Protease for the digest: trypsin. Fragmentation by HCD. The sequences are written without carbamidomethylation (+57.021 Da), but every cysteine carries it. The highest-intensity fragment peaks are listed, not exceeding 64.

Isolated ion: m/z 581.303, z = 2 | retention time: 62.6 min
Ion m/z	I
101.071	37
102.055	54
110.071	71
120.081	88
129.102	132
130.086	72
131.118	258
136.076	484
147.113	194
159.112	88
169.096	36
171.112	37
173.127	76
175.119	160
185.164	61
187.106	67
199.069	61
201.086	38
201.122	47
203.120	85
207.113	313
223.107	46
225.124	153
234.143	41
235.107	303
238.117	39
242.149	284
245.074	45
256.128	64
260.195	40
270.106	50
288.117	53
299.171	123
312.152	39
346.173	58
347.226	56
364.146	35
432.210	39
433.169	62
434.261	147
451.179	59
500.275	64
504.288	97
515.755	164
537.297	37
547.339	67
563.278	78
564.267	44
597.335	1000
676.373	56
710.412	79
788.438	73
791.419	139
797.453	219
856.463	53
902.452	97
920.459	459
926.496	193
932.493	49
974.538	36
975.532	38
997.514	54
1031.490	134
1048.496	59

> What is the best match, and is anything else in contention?
#1 LQEDEISSLK (near certain)

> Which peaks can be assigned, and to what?
- y8, 920.459
- b2, 242.149
- y1, 147.113
- y9-H2O++, 515.755
- b2-NH3, 225.124
- y4, 434.261
- y7, 791.419
- y9-NH3, 1031.490
- y1-H2O, 129.102
- y8-H2O, 902.452
- y1-NH3, 130.086
- y5, 547.339
- y9, 1048.496
- y3, 347.226
- imm(E), 102.055
- y2, 260.195
- imm(Q), 101.071
Further peaks fit a co-eluting peptide: YAESLPPVER, 2+, precursor 580.80. Ions: y1 175.119, b2 235.107, b4 451.179, b5 564.267, y5 597.335, y7 797.453, y8 926.496